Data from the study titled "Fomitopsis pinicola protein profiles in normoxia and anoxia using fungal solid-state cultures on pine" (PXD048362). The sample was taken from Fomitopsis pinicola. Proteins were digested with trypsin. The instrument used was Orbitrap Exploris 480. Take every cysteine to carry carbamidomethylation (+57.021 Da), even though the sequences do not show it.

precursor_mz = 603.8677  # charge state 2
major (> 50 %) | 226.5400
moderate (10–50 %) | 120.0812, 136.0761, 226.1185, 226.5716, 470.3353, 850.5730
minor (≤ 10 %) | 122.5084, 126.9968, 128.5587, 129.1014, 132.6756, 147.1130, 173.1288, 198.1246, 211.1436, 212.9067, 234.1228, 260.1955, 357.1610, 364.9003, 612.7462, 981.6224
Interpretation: PQMPGLIPLIK - very high, 99%
Modified residues: none
Chemical formula: C57H99N13O13S
Precursor mass error: +0.2 ppm
Bond coverage: 5 of 10
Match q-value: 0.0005
Measured neutral mass: 1205.721 Da
Peaks accounted for:
147.1130	y1
260.1955	y2
470.3353	y4
850.5730	y8
981.6224	y9
226.1185	b2
357.1610	b3
129.1014	y1-18
198.1246	a2